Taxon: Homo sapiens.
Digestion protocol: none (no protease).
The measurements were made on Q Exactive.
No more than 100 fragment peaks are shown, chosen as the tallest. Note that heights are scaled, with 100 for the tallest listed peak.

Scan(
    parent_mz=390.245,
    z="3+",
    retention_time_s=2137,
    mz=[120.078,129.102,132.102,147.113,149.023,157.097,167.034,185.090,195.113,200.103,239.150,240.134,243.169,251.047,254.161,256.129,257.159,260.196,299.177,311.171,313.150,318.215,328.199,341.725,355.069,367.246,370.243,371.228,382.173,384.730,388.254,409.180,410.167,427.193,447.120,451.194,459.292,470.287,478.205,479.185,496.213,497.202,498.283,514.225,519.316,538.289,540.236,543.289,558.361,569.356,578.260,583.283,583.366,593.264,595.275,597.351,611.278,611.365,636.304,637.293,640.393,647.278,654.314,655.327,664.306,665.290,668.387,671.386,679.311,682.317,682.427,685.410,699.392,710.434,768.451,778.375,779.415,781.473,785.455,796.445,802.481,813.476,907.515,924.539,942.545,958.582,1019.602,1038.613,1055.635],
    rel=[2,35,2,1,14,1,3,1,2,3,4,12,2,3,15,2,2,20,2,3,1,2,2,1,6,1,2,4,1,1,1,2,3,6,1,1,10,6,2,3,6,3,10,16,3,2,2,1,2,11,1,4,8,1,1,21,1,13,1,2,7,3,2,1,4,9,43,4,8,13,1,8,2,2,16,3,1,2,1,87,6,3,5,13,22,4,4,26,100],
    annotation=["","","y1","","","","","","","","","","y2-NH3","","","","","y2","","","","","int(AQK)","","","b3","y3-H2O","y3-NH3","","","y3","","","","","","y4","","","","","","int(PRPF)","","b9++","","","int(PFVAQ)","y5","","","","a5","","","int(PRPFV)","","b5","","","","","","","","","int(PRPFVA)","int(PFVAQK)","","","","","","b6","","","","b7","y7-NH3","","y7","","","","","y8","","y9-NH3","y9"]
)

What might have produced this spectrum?
IPRPFVAQKL (0.99)

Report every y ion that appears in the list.
y1, y2, y3, y4, y5, y7, y8 and y9.

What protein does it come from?
Zinc finger protein 644 (ZNF644, Q9H582), residues 1102 to 1111.

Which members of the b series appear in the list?
b3, b5, b6, b7 and b9.

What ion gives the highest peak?
The peak at m/z 1055.635 is y9: the last 9 residues (PRPFVAQKL), charge 1+.